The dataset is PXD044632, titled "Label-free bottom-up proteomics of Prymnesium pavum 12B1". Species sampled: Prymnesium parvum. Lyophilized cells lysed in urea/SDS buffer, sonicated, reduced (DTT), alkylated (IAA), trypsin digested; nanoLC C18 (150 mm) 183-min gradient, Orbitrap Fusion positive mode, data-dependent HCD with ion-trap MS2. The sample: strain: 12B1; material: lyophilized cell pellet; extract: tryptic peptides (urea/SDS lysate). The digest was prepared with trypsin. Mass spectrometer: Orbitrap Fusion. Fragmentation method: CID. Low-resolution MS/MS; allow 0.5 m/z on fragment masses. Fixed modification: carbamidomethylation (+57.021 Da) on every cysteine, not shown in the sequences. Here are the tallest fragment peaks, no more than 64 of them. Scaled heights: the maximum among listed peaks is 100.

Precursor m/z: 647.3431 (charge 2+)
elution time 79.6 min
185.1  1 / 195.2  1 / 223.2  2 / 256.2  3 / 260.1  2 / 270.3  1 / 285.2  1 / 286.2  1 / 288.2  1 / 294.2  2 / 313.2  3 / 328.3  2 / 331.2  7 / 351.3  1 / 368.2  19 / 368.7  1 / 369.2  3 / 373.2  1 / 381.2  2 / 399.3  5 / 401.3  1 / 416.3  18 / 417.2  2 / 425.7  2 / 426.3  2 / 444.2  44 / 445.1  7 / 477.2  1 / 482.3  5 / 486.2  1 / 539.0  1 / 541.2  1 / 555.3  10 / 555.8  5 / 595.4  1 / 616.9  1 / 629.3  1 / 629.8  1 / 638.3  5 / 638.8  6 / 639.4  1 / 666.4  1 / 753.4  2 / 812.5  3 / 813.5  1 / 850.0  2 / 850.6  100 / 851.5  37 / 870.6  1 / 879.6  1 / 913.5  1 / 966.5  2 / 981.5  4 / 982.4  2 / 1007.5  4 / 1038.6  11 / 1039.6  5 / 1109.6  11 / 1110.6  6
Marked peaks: 482.3 = y4+, 850.6 = y8+, 981.5 = y9+ +M, 1038.6 = y10+ +G, 1109.6 = y11+ +A, 555.3 = y11++, 256.2 = b3+ +ALA, 313.2 = b4+ +G, 444.2 = b5+ +M, 812.5 = b9+, 368.2 = y7-H2O++, 416.3 = a5+, 638.3 = precursor-H2O++, 445.1 = b5+ isotope, 813.5 = b9+ isotope, 851.5 = y8+ isotope, 982.4 = y9+ isotope, 1039.6 = y10+ isotope, 1110.6 = y11+ isotope
Candidate sequences:
1) ALAGMPSALTYAK: 0.99
PTMs: none
Explained intensity: 79%
Cleavages seen: 5 of 12
Protein: Uncharacterized protein (AB1Y20_004195, A0AB34J706)
Location: 170-182
Species: Prymnesium parvum
Stretches of unproven order: A1-L2, P6-L9, T10-K13